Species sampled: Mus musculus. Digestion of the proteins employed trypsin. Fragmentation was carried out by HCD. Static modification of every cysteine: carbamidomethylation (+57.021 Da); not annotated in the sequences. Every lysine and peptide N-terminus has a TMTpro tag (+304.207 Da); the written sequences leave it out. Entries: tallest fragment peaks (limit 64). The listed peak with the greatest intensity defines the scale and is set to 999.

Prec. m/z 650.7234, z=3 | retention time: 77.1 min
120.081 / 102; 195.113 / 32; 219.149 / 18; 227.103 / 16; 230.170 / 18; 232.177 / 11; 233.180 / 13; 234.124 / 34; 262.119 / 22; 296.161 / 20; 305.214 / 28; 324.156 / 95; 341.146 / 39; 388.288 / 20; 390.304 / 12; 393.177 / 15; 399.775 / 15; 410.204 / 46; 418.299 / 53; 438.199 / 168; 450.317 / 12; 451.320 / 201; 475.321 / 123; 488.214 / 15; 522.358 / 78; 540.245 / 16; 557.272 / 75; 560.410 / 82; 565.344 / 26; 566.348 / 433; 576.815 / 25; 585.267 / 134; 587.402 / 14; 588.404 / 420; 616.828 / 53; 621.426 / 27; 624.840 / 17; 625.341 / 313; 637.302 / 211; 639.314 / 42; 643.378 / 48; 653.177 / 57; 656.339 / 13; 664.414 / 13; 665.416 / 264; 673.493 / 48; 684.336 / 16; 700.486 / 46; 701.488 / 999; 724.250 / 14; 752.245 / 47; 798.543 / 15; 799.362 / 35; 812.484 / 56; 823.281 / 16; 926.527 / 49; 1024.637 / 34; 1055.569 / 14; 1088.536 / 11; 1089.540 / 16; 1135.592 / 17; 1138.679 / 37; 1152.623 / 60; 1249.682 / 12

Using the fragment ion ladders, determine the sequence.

The precursor is at m/z 650.7234, its charge is 3+, and its neutral mass is 1949.148 Da.

y ladder from the C-terminus, baseline water + proton = 19.018:
y1 451.320: +432.302 = K(+304.21)
y2 566.348: +115.028 = D
y3 665.416: +99.068 = V
y4 812.484: +147.068 = F
y5 926.527: +114.043 = N
y6 1055.569: +129.042 = E
y7 1152.623: +97.054 = P
y8 1249.682: +97.059 = P
Gap between the last y ion and the whole peptide (MH+): 700.47 = a gap that this step does not resolve

b series (read from the N-terminus; start 1.007, a proton):
b1 418.299: +417.292 = L/I with the terminal +304.21
b2 475.321: +57.022 = G
b3 588.404: +113.083 = L/I
b4 701.488: +113.084 = L/I
b5 798.543: +97.055 = P
b7 1024.637: +226.094 = possibly E + P (order not shown)
b8 1138.679: +114.042 = N

The matching sequence is LGILPPENFVDK, which has a calculated mass of 1949.148 Da. The steps do not tell L from I, so the letters chosen there are not shown by the ladders.

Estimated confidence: 99%
Ion assignments:
* 120.081 = immonium F
* 195.113 = internal PP
* 227.103 = internal PE
* 234.124 = internal NF-CO
* 262.119 = internal NF
* 305.214 = tag ion
* 324.156 = internal PPE
* 341.146 = internal PEN
* 390.304 = a(1)
* 418.299 = b(1)
* 438.199 = internal PPEN
* 451.320 = y(1)
* 475.321 = b(2)
* 488.214 = internal PENF
* 560.410 = a(3)
* 566.348 = y(2)
* 576.815 = y(7)++
* 585.267 = internal PPENF
* 588.404 = b(3)
* 616.828 = y(8)-NH3++
* 625.341 = y(8)++
* 665.416 = y(3)
* 673.493 = a(4)
* 684.336 = internal PPENFV
* 701.488 = b(4)
* 798.543 = b(5)
* 812.484 = y(4)
* 926.527 = y(5)
* 1024.637 = b(7)
* 1055.569 = y(6)
* 1135.592 = y(7)-NH3
* 1138.679 = b(8)
* 1152.623 = y(7)
* 1249.682 = y(8)